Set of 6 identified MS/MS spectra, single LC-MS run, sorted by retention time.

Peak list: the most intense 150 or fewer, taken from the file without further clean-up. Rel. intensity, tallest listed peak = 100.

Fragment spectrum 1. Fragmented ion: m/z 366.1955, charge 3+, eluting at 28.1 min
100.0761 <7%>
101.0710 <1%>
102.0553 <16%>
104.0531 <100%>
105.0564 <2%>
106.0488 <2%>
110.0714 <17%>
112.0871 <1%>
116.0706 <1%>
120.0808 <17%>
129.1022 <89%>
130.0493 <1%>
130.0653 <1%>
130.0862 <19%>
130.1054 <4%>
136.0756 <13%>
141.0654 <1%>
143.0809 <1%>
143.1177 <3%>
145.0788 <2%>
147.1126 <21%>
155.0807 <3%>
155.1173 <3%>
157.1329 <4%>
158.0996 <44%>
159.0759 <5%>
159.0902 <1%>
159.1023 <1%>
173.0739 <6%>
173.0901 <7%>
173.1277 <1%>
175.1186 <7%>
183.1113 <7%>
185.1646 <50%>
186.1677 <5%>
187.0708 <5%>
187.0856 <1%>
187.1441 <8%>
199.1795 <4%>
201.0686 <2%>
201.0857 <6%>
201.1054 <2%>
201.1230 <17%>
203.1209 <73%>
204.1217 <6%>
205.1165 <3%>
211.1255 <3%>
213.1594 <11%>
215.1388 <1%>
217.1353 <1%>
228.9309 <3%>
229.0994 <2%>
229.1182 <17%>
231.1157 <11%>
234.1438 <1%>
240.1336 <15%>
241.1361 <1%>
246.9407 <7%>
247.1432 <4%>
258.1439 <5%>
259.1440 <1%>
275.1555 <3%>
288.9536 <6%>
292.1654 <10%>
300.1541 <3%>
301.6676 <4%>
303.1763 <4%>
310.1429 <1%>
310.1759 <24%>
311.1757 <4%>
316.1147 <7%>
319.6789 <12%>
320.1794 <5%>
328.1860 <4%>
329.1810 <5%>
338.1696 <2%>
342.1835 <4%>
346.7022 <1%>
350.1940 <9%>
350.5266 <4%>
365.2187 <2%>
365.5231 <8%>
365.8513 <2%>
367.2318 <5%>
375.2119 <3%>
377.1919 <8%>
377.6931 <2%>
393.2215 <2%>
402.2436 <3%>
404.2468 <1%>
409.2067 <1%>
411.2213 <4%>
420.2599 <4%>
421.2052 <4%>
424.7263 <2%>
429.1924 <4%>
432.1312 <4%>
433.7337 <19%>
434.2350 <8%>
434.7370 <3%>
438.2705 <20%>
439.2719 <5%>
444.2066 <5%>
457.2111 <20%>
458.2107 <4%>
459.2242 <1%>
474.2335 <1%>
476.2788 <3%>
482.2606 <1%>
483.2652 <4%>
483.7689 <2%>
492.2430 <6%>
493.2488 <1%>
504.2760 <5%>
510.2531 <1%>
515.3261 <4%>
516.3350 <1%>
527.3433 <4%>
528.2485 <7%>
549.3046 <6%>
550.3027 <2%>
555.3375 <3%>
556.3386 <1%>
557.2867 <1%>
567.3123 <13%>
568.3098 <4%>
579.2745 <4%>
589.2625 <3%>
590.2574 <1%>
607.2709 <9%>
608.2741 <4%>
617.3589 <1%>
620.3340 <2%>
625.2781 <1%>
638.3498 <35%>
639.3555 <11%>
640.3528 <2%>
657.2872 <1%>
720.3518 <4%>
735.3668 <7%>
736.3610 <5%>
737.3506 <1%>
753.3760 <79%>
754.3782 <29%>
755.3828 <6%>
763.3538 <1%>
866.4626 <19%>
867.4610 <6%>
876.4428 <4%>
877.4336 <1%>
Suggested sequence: MVLDAEKYK
Estimated confidence: firm, 99%
Chemical formula: C49H81N11O15S
Mass error: +1.1 ppm
Cleavages seen: 8 of 8
Species: Homo sapiens
Residues whose order the peaks leave open: none
Assignments: 102.06 Imm-E, 104.05 Imm-M, 105.06 Imm-M iso1, 129.10 y1-H2O, 130.09 y1-NH3, 136.08 Imm-Y, 147.11 y1, 159.08 internal-DA-CO, 173.09 internal-AE-CO, 185.16 internal-VL-CO, 186.17 internal-VL-CO iso1, 187.07 internal-DA, 201.09 internal-AE, 201.12 internal-LD-CO, 203.12 a2, 204.12 a2 iso1, 211.13 y3-NH3 2+, 213.16 internal-VL, 229.12 internal-LD, 231.12 b2, 240.13 internal-EK-H2O, 241.14 internal-EK-H2O iso1, 258.14 internal-EK, 275.16 y4-H2O 2+, 292.17 y2-H2O, 300.15 internal-LDA, 310.18 y2, 316.11 internal-DAE, 319.68 y5 2+, 320.18 y5 2+ iso1, 328.19 internal-VLD, 329.18 internal-AEK, 377.19 y6 2+, 377.69 y6 2+ iso1, 420.26 y3-H2O, 421.21 internal-EKY, 424.73 y7-H2O 2+, 433.73 y7 2+, 434.24 y7 2+ iso1, 434.74 y7 2+ iso2, 438.27 y3, 439.27 y3 iso1, 444.21 internal-DAEK, 459.22 b4, 483.27 y8 2+, 483.77 y8 2+ iso1, 492.24 internal-AEKY, 493.25 internal-AEKY iso1, 549.30 y4-H2O, 550.30 y4-H2O iso1, 567.31 y4, 620.33 y5-H2O, 638.35 y5, 639.36 y5 iso1, 640.35 y5 iso2, 735.37 y6-H2O, 753.38 y6, 754.38 y6 iso1, 755.38 y6 iso2, 866.46 y7, 867.46 y7 iso1

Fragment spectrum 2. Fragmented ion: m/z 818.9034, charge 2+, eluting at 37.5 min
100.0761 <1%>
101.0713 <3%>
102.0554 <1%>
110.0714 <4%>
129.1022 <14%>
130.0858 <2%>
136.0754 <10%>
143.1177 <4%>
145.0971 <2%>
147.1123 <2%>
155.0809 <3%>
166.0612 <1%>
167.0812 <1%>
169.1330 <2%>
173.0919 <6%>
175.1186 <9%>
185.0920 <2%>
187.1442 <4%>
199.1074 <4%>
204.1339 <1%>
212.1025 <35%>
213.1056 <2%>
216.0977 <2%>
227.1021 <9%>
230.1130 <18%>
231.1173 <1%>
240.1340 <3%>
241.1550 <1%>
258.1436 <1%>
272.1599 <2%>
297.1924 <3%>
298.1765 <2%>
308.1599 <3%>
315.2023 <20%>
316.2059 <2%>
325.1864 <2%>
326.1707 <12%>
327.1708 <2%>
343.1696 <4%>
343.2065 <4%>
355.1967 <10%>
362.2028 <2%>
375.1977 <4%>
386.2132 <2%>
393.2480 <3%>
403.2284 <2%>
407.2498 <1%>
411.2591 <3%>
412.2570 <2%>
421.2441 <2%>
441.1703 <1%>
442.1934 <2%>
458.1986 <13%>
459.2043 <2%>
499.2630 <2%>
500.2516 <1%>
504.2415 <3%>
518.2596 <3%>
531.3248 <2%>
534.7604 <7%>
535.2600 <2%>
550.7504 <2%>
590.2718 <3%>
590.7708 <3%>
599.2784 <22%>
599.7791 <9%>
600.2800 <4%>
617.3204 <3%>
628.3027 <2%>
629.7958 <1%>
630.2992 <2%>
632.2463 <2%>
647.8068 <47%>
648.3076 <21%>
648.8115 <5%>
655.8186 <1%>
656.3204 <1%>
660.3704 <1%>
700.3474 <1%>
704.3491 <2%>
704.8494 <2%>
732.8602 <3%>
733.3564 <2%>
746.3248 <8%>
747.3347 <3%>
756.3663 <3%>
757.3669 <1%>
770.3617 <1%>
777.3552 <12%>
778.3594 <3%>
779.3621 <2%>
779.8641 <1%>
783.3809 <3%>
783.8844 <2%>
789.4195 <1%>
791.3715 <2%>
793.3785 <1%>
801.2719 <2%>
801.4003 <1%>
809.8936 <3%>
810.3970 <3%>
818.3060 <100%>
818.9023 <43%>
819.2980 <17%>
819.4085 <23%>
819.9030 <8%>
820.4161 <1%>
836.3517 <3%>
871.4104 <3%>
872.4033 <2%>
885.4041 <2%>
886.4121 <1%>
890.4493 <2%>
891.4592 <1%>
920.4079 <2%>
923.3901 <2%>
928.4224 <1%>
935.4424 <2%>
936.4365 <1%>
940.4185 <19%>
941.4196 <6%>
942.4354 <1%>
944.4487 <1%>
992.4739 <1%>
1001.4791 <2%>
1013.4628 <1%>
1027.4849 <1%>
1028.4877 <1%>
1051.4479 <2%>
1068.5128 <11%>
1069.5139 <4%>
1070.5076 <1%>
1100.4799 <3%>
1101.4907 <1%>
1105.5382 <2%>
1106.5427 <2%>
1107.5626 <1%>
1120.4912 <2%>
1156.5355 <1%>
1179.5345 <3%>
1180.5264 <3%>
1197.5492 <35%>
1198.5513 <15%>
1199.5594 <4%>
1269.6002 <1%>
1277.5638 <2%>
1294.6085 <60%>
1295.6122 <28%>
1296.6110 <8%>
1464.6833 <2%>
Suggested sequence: ATGLPEKYC(cam)IEAER
Estimated confidence: firm, 99%
Chemical formula: C70H113N19O24S
Mass error: -0.3 ppm
Cleavages seen: 12 of 13
Species: Homo sapiens
Residues whose order the peaks leave open: A12-E13
Assignments: 102.06 Imm-E, 136.08 Imm-Y, 145.10 a2, 155.08 b2-H2O, 173.09 b2, 175.12 y1, 199.11 internal-PE-CO, 212.10 b3-H2O, 213.11 b3-H2O iso1, 227.10 internal-PE, 230.11 b3, 231.12 b3 iso1, 240.13 internal-EK-H2O, 258.14 internal-EK, 272.16 internal-TGL, 325.19 b4-H2O, 355.20 internal-PEK, 375.20 y3, 504.24 y4, 518.26 internal-PEKY, 534.76 y8 2+, 535.26 y8 2+ iso1, 590.27 y9-H2O 2+, 590.77 y9-H2O 2+ iso1, 599.28 y9 2+, 599.78 y9 2+ iso1, 600.28 y9 2+ iso2, 617.32 y5, 647.81 y10 2+, 648.31 y10 2+ iso1, 648.81 y10 2+ iso2, 704.35 y11 2+, 704.85 y11 2+ iso1, 732.86 y12 2+, 733.36 y12 2+ iso1, 777.36 y6, 778.36 y6 iso1, 779.36 y6 iso2, 783.38 y13 2+, 783.88 y13 2+ iso1, 791.37 internal-PEKYC(cam)I, 809.89 precursor-H2O 2+, 810.40 precursor-H2O 2+ iso1, 818.90 precursor 2+, 819.41 precursor 2+ iso1, 819.90 precursor 2+ iso2, 923.39 y7-NH3, 940.42 y7, 941.42 y7 iso1, 1068.51 y8, 1069.51 y8 iso1, 1179.53 y9-H2O, 1180.53 y9-NH3, 1197.55 y9, 1198.55 y9 iso1, 1199.56 y9 iso2, 1294.61 y10, 1295.61 y10 iso1, 1296.61 y10 iso2

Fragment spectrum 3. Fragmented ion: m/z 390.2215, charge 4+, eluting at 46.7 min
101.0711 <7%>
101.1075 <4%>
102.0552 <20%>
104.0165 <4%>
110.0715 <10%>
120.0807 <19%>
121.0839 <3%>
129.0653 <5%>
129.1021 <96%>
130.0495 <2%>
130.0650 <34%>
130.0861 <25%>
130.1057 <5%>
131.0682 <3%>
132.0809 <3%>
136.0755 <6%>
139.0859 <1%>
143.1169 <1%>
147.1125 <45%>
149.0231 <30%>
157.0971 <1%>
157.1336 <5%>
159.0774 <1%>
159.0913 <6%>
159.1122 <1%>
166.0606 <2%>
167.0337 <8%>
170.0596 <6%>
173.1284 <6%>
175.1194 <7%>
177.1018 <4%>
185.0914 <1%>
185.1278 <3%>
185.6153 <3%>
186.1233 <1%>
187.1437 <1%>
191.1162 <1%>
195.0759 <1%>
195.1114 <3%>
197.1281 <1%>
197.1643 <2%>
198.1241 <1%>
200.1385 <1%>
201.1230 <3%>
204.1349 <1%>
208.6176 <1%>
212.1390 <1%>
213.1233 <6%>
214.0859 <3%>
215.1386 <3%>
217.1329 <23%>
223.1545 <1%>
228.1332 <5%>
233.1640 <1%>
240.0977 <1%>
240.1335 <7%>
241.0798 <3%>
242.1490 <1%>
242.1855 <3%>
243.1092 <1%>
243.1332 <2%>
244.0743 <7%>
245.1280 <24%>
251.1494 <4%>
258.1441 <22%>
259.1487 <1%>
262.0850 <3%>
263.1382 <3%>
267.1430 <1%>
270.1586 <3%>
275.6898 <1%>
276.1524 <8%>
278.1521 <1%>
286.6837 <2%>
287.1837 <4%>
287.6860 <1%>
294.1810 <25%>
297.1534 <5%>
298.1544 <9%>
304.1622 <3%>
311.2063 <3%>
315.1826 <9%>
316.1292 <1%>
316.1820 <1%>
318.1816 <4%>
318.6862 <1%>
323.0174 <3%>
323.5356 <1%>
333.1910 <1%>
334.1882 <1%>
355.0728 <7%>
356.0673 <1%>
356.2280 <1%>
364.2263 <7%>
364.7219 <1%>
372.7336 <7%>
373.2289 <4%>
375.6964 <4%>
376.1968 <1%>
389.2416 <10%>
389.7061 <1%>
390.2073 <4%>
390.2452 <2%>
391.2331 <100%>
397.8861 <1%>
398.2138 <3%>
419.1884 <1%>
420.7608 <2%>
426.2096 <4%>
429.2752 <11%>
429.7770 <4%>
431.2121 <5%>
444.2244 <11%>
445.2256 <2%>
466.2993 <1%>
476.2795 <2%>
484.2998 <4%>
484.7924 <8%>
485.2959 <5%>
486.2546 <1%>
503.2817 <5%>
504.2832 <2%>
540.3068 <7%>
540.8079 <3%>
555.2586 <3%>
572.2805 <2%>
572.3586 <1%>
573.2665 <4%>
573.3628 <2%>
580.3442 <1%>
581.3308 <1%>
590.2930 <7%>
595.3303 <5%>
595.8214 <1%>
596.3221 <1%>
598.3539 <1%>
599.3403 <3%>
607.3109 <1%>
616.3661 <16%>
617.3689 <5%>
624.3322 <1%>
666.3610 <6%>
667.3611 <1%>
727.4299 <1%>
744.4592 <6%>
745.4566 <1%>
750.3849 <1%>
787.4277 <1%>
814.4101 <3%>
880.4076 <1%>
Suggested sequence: KWEEQLKLNIEK
Estimated confidence: firm, 99%
Chemical formula: C71H116N18O21
Mass error: +0.4 ppm
Cleavages seen: 9 of 11
Species: Homo sapiens
Residues whose order the peaks leave open: K1-W2, N9-I10
Assignments: 101.07 Imm-Q, 101.11 a1, 102.06 Imm-E, 129.10 y1-H2O, 130.09 y1-NH3, 147.11 y1, 159.09 Imm-W, 258.14 y2-H2O, 259.15 y2-H2O iso1, 276.15 y2, 287.18 a2, 298.15 b2-NH3, 315.18 b2, 356.23 internal-KLN, 372.73 y6 2+, 420.76 y7-NH3 2+, 426.21 b3-H2O, 429.28 y7 2+, 429.78 y7 2+ iso1, 444.22 b3, 445.23 b3 iso1, 484.30 y8-H2O 2+, 484.79 y8-NH3 2+, 485.30 y8-NH3 2+ iso1, 486.25 y4-NH3, 503.28 y4, 504.28 y4 iso1, 555.26 b4-H2O, 573.27 b4, 598.35 y5-H2O, 599.34 y5-NH3, 616.37 y5, 617.37 y5 iso1, 727.43 y6-NH3, 744.46 y6, 745.46 y6 iso1, 814.41 b6

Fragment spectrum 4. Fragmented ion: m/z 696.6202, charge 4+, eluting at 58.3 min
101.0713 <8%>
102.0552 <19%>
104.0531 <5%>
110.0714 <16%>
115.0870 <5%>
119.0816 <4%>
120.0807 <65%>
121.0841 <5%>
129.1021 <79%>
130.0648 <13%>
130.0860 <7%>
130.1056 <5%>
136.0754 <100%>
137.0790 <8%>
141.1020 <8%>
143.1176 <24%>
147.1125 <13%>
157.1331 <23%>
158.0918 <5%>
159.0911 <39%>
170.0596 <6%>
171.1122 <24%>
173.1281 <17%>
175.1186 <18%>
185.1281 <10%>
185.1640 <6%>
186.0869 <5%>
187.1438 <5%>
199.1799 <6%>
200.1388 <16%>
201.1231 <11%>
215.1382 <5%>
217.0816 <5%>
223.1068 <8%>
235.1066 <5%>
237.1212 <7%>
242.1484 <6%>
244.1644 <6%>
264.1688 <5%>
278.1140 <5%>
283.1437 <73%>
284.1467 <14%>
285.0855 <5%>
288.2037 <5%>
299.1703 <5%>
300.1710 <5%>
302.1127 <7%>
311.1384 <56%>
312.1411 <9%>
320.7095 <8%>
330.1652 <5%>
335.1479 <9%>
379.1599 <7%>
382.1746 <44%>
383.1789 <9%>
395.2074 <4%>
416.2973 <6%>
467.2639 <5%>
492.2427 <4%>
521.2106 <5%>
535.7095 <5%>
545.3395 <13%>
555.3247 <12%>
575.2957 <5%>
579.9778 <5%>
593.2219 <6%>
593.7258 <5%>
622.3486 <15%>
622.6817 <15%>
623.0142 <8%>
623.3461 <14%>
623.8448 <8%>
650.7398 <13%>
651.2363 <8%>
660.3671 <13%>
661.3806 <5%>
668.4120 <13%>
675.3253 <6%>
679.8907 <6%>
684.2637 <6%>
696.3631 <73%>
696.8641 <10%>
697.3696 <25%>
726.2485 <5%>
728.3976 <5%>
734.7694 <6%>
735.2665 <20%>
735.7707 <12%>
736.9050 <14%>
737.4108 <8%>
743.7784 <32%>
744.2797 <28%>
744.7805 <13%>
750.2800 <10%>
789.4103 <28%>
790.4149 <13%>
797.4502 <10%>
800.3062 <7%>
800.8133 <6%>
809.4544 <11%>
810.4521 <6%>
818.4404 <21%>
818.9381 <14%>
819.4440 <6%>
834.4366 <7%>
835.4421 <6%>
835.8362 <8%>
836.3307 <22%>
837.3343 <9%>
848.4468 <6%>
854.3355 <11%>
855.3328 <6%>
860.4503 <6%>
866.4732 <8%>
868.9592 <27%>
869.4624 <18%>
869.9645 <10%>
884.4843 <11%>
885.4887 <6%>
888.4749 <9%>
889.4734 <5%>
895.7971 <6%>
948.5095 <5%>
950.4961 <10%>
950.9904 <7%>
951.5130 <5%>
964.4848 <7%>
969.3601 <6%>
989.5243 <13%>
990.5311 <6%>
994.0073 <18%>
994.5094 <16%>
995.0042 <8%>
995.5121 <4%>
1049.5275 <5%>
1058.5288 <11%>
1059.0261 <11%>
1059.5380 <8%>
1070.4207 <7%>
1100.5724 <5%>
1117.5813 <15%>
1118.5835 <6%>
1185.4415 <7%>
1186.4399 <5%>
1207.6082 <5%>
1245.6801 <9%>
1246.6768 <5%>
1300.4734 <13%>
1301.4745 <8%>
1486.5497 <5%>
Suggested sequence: VAAKNALESYTYNIKQTVEDEKLR
Estimated confidence: firm, 99%
Chemical formula: C122H199N33O41
Mass error: +0.6 ppm
Cleavages seen: 21 of 23
Species: Homo sapiens
Residues whose order the peaks leave open: V1-A2, N5-A6
Assignments: 101.07 Imm-Q, 102.06 Imm-E, 136.08 Imm-Y, 137.08 Imm-Y iso1, 143.12 a2, 158.09 y1-NH3, 171.11 b2, 175.12 y1, 200.14 y3-NH3 2+, 242.15 b3, 264.17 y4-H2O 2+, 288.20 y2, 299.17 internal-NAL, 330.17 internal-LES, 379.16 internal-TYN, 395.21 y6 2+, 416.30 y3, 467.26 b5-NH3, 492.24 internal-TYNI, 545.34 y4, 555.32 b6, 660.37 y5, 668.41 b7, 679.89 y11 2+, 728.40 y12-NH3 2+, 736.91 y12 2+, 737.41 y12 2+ iso1, 789.41 y6, 790.41 y6 iso1, 797.45 b8, 818.44 y13 2+, 818.94 y13 2+ iso1, 819.44 y13 2+ iso2, 860.45 y14-NH3 2+, 866.47 b9-H2O, 868.96 y14 2+, 869.46 y14 2+ iso1, 869.96 y14 2+ iso2, 884.48 b9, 885.49 b9 iso1, 888.47 y7, 889.47 y7 iso1, 950.50 y15 2+, 950.99 y15 2+ iso1, 989.52 y8, 990.53 y8 iso1, 994.01 y16 2+, 994.51 y16 2+ iso1, 995.00 y16 2+ iso2, 995.51 y16 2+ iso3, 1049.53 y17-H2O 2+, 1058.53 y17 2+, 1059.03 y17 2+ iso1, 1117.58 y9, 1118.58 y9 iso1, 1207.61 y20 2+, 1245.68 y10, 1246.68 y10 iso1

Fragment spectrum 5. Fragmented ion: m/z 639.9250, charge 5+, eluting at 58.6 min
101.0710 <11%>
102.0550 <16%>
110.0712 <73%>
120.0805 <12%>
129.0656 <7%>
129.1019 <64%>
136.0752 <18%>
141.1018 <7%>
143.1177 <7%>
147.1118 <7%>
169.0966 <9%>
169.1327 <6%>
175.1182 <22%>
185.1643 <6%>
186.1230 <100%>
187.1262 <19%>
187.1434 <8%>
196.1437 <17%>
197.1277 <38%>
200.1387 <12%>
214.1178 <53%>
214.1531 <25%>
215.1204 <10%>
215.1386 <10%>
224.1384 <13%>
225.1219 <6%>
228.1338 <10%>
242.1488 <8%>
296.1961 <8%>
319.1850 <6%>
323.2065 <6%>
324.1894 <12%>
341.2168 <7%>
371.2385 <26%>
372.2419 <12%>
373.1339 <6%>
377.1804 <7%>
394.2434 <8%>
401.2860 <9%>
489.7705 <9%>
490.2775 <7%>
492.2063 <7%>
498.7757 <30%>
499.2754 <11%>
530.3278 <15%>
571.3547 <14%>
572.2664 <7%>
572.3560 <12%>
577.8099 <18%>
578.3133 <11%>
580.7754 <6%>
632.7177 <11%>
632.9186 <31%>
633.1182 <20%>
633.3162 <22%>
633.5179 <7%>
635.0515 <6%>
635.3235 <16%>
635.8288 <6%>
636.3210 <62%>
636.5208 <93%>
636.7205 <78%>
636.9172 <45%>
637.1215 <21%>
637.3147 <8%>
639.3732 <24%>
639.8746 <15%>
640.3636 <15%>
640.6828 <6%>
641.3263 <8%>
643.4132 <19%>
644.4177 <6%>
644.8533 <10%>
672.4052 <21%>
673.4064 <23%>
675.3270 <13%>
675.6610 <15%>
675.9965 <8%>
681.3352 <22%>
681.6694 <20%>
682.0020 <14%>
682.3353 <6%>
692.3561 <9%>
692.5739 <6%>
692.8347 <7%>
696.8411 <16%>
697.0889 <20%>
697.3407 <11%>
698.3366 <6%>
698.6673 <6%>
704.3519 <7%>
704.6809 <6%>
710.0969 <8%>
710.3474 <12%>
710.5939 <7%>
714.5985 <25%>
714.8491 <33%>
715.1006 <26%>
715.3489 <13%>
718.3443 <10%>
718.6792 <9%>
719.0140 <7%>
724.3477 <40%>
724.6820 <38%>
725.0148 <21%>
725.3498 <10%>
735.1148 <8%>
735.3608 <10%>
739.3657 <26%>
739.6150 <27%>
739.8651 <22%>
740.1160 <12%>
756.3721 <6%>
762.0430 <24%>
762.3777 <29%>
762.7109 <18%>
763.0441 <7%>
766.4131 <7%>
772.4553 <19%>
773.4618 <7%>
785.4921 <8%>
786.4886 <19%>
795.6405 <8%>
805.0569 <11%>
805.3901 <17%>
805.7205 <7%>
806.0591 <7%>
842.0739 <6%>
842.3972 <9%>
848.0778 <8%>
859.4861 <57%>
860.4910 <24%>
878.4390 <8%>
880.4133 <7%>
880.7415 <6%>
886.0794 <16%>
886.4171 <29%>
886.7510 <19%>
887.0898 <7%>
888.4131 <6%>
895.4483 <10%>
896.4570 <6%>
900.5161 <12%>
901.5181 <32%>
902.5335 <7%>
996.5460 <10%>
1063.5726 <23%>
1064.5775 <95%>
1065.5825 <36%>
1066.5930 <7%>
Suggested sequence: QLVAKDQEIEMRENELDSAHSEIELLR
Estimated confidence: firm, 99%
Chemical formula: C134H223N39O49S
Mass error: +0.3 ppm
Cleavages seen: 17 of 26
Species: Homo sapiens
Residues whose order the peaks leave open: Q1-L2, A4-K5, D6-Q7, M11-L16
Assignments: 101.07 a1, 102.06 Imm-E, 110.07 Imm-H, 175.12 y1, 214.15 a2, 224.14 b2-H2O, 225.12 b2-NH3, 242.15 b2, 319.19 b6-H2O 2+, 323.21 b3-H2O, 324.19 b3-NH3, 341.22 b3, 373.13 internal-DQE, 394.24 b4-H2O, 401.29 y3, 489.77 y8-H2O 2+, 498.78 y8 2+, 499.28 y8 2+ iso1, 530.33 y4, 577.81 b10 2+, 578.31 b10 2+ iso1, 635.32 y11 2+, 635.83 y11 2+ iso1, 636.32 precursor-H2O 5+, 636.52 precursor-NH3 5+, 636.72 precursor-NH3 5+ iso1, 636.92 precursor-NH3 5+ iso2, 637.12 precursor-NH3 5+ iso3, 643.41 y5, 644.42 y5 iso1, 681.34 b17 3+, 681.67 b17 3+ iso1, 682.00 b17 3+ iso2, 682.34 b17 3+ iso3, 710.35 b18 3+, 724.35 y18 3+, 724.68 y18 3+ iso1, 725.01 y18 3+ iso2, 725.35 y18 3+ iso3, 762.04 y19 3+, 762.38 y19 3+ iso1, 762.71 y19 3+ iso2, 763.04 y19 3+ iso3, 766.41 b7-NH3, 772.46 y6, 773.46 y6 iso1, 805.06 y20 3+, 805.39 y20 3+ iso1, 805.72 y20 3+ iso2, 806.06 y20 3+ iso3, 859.49 y7, 860.49 y7 iso1, 886.08 y22 3+, 886.42 y22 3+ iso1, 886.75 y22 3+ iso2, 887.09 y22 3+ iso3, 895.45 b8-NH3, 896.46 b8-NH3 iso1, 996.55 y8

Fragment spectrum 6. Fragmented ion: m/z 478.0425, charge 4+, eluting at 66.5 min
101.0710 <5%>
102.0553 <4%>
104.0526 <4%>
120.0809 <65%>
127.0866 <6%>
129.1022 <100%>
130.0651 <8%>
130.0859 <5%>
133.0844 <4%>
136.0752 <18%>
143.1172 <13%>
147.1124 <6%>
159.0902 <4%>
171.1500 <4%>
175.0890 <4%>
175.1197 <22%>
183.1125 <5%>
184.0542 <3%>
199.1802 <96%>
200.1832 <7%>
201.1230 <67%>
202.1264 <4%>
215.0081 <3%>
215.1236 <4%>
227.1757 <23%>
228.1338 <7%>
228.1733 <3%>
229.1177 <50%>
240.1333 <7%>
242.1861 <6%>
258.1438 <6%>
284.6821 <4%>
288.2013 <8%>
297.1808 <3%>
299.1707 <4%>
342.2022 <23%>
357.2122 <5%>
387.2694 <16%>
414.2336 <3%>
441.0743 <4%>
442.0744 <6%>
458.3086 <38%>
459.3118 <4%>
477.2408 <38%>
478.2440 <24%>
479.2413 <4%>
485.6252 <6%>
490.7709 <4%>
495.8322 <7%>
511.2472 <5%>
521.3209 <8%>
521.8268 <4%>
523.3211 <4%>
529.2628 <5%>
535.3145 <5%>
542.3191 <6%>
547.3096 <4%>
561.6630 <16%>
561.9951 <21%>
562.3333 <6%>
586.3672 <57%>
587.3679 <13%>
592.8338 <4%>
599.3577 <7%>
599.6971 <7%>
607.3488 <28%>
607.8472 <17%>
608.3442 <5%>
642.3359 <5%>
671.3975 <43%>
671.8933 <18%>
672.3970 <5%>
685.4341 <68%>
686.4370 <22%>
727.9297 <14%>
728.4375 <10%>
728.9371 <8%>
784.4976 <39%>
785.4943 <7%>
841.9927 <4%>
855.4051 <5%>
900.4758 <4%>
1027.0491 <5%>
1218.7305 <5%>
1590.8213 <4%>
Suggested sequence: LLDLLKGDEKVVQAVIR
Estimated confidence: firm, 99%
Chemical formula: C86H153N23O25
Mass error: +0.1 ppm
Cleavages seen: 14 of 16
Species: Homo sapiens
Residues whose order the peaks leave open: G7-D8, E9-K10
Assignments: 101.07 Imm-Q, 102.06 Imm-E, 175.12 y1, 199.18 a2, 200.18 a2 iso1, 201.12 internal-LD-CO, 202.13 internal-LD-CO iso1, 227.18 b2, 228.13 internal-VQ, 229.12 internal-LD, 240.13 internal-EK-H2O, 242.19 internal-LK, 258.14 internal-EK, 288.20 y2, 299.17 internal-VQA, 342.20 b3, 357.21 internal-EKV, 387.27 y3, 414.23 internal-LKGD, 458.31 y4, 459.31 y4 iso1, 485.63 y13 3+, 490.77 b9-NH3 2+, 521.32 y9 2+, 521.83 y9 2+ iso1, 523.32 y14 3+, 561.66 y15 3+, 562.00 y15 3+ iso1, 562.33 y15 3+ iso2, 586.37 y5, 587.37 y5 iso1, 599.36 y16 3+, 599.70 y16 3+ iso1, 607.35 y11 2+, 607.85 y11 2+ iso1, 608.34 y11 2+ iso2, 671.40 y12 2+, 671.89 y12 2+ iso1, 672.40 y12 2+ iso2, 685.43 y6, 686.44 y6 iso1, 727.93 y13 2+, 728.44 y13 2+ iso1, 728.94 y13 2+ iso2, 784.50 y7, 785.49 y7 iso1, 841.99 y15 2+

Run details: The sample material stems from Homo sapiens. The sample: material: ejaculated spermatozoa. enzyme=trypsin. The spectra were recorded with HCD fragmentation.